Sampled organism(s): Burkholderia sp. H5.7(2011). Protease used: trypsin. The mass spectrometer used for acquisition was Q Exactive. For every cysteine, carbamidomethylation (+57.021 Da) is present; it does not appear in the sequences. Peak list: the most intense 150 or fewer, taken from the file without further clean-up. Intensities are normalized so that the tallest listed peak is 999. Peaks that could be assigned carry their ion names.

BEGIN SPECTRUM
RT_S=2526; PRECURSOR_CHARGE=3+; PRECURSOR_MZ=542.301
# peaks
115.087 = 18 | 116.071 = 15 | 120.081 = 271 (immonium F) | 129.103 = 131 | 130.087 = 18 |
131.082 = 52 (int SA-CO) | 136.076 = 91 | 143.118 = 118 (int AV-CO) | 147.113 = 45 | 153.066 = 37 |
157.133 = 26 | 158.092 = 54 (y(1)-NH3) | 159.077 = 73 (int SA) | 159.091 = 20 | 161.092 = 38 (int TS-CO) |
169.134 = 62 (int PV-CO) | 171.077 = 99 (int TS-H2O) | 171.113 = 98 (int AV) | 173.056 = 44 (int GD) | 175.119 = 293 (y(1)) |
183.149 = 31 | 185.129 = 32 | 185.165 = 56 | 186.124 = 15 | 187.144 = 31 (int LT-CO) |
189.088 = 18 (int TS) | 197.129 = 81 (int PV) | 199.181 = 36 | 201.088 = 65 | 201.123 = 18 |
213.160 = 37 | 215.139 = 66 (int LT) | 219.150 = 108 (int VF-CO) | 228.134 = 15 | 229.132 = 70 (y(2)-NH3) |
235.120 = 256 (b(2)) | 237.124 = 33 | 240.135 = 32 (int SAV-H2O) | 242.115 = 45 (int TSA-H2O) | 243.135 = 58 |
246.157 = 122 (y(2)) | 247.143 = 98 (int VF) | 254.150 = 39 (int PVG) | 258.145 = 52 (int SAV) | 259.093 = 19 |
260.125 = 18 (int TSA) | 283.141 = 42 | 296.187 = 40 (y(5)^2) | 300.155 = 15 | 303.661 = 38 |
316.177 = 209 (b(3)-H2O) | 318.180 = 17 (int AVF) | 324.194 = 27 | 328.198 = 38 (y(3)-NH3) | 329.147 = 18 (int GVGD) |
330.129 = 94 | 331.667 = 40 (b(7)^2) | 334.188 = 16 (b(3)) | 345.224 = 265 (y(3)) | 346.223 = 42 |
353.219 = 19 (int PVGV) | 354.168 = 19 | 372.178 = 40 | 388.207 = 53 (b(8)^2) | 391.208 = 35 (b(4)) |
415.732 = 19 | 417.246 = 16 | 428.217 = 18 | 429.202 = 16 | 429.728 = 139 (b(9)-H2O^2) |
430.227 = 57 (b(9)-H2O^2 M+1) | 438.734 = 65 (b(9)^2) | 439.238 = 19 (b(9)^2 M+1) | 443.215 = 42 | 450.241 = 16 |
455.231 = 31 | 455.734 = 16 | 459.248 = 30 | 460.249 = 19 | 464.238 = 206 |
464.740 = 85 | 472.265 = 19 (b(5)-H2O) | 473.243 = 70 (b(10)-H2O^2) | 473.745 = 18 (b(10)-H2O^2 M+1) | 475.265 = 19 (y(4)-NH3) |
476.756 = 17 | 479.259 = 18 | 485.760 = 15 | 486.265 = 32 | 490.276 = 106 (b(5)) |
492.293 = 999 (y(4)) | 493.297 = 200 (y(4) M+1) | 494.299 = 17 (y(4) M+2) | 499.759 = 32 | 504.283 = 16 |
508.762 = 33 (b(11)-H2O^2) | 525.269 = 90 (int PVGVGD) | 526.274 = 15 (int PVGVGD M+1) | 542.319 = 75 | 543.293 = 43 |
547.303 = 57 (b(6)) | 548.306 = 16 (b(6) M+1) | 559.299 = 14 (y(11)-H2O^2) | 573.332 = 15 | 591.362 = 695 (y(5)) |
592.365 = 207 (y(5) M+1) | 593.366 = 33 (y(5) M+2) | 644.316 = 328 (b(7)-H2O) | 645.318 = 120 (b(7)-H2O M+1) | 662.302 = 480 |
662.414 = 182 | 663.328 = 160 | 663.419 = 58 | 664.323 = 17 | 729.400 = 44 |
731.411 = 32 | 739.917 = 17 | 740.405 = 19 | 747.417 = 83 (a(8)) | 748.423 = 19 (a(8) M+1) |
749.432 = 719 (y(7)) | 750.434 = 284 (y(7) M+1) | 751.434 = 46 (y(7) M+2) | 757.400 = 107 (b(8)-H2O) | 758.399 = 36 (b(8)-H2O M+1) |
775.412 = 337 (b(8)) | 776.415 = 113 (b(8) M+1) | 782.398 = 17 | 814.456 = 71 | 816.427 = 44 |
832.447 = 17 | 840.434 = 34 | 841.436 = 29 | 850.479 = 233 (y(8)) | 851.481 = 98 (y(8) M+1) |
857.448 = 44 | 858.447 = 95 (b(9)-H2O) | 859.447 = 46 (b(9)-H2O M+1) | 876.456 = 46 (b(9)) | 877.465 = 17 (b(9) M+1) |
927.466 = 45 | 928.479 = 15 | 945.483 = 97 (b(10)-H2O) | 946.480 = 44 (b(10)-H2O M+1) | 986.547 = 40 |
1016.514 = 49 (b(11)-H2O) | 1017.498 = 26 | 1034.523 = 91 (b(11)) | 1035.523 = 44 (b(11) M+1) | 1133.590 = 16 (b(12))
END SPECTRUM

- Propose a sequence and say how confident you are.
  HPVGVGDLTSAVFVAR
Conf.: very strong